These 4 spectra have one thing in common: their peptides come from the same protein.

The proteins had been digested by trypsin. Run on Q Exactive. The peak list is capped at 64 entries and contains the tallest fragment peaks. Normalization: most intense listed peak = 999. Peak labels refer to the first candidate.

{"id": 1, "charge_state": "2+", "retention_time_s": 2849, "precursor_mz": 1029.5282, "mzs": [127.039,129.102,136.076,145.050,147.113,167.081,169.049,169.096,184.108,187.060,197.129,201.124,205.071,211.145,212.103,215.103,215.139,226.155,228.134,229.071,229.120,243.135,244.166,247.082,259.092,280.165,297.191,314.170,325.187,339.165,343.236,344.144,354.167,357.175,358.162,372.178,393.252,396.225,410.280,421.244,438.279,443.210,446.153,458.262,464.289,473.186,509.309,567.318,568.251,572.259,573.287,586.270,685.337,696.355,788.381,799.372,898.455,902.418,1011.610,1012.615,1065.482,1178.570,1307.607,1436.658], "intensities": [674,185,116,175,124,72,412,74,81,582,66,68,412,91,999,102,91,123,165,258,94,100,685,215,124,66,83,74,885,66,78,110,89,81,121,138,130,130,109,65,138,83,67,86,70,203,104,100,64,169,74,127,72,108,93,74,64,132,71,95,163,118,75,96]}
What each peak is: y1 147.11; y2 244.17; y3 343.24; y4 458.26; y5 573.29; y7 788.38; y8 902.42; y9 1065.48; y10 1178.57; y11 1307.61; y12 1436.66; b4 396.23; b5 509.31; y1-H2O 129.10; y2-H2O 226.16; imm Y 136.08
Proposed peptides:
- IAPNLLEELYNSQDDVPK, confident

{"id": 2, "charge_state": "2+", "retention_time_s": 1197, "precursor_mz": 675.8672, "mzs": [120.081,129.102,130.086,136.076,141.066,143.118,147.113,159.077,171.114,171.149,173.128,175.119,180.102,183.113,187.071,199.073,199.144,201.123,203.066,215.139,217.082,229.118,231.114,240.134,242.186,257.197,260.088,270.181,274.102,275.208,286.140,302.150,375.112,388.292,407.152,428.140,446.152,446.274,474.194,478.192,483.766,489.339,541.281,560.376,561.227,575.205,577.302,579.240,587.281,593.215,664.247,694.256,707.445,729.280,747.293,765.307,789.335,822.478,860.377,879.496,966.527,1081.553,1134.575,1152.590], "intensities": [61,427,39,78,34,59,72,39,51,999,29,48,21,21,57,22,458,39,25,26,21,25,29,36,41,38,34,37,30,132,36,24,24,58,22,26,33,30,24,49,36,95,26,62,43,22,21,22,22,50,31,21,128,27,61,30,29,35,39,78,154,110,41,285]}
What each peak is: y1 147.11; y2 275.21; y3 388.29; y4 489.34; y5 560.38; y6 707.45; y7 822.48; y8 879.50; y9 966.53; y9++ 483.77; y10 1081.55; y10++ 541.28; y11 1152.59; b2 199.14; b3 270.18; y1-H2O 129.10; y1-NH3 130.09; y2-H2O 257.20; y11-H2O 1134.58; a2 171.15; a3 242.19; int(VA-CO) 143.12; int(AD-CO) 159.08; int(VA) 171.11; int(AD) 187.07; int(DS) 203.07; int(TI) 215.14; int(DSG) 260.09; int(ADS) 274.10; int(VAD) 286.14; int(DSGD) 375.11; imm F 120.08
Proposed peptides:
- VVADSGDFATIKK, confident

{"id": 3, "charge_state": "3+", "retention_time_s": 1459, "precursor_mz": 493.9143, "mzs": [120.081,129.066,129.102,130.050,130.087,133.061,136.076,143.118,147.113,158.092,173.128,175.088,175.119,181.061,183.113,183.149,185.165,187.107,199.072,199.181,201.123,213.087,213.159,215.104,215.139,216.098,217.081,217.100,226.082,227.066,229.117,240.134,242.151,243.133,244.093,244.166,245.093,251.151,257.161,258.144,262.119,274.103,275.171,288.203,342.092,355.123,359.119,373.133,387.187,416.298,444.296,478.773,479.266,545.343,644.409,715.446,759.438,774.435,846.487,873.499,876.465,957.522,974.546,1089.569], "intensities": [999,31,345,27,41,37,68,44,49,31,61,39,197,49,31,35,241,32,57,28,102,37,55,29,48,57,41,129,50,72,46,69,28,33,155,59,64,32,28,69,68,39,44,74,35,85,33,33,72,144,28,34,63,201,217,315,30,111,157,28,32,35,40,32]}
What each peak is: y1 175.12; y2 288.20; y3 416.30; y4 545.34; y5 644.41; y6 715.45; y7 846.49; y8 974.55; y9 1089.57; b2 262.12; y1-NH3 158.09; y8-NH3 957.52; y8-H2O++ 478.77; y8-NH3++ 479.27; b2-NH3 245.09; int(VE-CO) 201.12; int(NE-CO) 216.10; int(NE-H2O) 226.08; int(VE) 229.12; int(EK-H2O) 240.13; int(NE) 244.09; int(EK) 258.14; int(EDQ-H2O) 355.12; int(NED) 359.12; int(EDQ) 373.13; imm F 120.08
Proposed peptides:
- FNEDQMAVEKLR, confident

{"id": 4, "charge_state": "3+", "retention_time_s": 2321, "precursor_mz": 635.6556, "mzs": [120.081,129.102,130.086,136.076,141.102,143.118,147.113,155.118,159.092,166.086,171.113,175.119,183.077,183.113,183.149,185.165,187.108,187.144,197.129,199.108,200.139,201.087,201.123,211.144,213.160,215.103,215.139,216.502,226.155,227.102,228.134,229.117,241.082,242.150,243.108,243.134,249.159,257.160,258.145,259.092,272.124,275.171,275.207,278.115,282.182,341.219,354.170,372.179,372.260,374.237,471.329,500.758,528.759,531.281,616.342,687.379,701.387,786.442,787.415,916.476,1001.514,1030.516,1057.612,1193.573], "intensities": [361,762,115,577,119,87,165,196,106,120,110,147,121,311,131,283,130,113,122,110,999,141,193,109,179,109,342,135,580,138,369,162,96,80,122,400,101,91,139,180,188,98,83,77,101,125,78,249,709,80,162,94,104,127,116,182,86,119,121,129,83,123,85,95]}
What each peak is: y1 147.11; y2 275.21; y3 372.26; y4 471.33; y6 701.39; y8 916.48; y9 1030.52; y10 1193.57; b2 228.13; b3 341.22; y1-H2O 129.10; y1-NH3 130.09; a2 200.14; int(LEE) 372.18; imm Y 136.08
Proposed peptides:
- NLLEELYNSQDDVPKK, confident

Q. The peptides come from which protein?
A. Transaldolase (AA0117_g5183, A0A177DIQ1, Alternaria alternata).

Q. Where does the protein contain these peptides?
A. VVADSGDFATIKK (15-27), IAPNLLEELYNSQDDVPK (245-262), NLLEELYNSQDDVPKK (248-263), FNEDQMAVEKLR (290-301).

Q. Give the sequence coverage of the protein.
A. Sequence coverage is 14% (44 of 325 residues).